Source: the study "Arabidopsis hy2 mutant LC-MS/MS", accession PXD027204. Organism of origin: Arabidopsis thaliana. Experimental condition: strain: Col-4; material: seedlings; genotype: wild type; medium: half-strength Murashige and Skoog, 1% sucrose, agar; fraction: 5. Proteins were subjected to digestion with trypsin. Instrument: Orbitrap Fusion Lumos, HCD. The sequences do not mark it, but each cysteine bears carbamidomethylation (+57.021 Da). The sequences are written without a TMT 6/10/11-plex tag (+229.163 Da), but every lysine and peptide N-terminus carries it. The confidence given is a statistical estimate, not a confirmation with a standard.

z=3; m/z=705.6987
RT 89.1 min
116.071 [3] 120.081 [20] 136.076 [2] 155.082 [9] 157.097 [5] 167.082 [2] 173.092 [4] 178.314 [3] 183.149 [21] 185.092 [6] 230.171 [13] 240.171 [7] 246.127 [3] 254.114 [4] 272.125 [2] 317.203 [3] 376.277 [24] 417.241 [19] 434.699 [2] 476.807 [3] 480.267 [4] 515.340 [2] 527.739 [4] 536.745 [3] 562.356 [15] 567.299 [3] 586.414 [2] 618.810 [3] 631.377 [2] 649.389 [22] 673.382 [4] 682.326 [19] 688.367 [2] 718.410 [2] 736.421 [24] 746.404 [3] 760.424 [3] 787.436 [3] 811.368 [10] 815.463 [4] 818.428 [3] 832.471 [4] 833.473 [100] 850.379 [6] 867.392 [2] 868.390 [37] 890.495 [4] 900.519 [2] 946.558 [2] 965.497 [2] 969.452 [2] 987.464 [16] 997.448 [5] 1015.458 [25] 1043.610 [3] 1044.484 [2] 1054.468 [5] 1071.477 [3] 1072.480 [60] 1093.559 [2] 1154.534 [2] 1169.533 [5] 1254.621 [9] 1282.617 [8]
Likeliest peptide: SYSDEGFGPIPSSWK (secure, 99%)
Modifications: only the fixed ones
Mass error: +0.8 ppm
Explained intensity: 83%
Backbone bonds with an ion: 14 of 14
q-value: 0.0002
Order not fixed by the main ion series: none
Matched peaks:
* 120.081 = imm. F
* 136.076 = imm. Y
* 155.082 = internal GP
* 157.097 = internal PS-28
* 167.082 = internal PS-18
* 185.092 = internal PS
* 230.171 = tag ion
* 254.114 = internal PSS-18
* 272.125 = internal PSS
* 317.203 = b1
* 376.277 = y1
* 417.241 = y5^2
* 480.267 = b2
* 562.356 = y2
* 567.299 = b3
* 631.377 = y3-18
* 649.389 = y3
* 682.326 = b4
* 718.410 = y4-18
* 736.421 = y4
* 811.368 = b5
* 815.463 = y5-18
* 833.473 = y5
* 850.379 = b6-18
* 868.390 = b6
* 946.558 = y6
* 987.464 = a7
* 997.448 = b7-18
* 1015.458 = b7
* 1043.610 = y7
* 1044.484 = a8
* 1054.468 = b8-18
* 1072.480 = b8
* 1169.533 = b9
* 1254.621 = a10
* 1282.617 = b10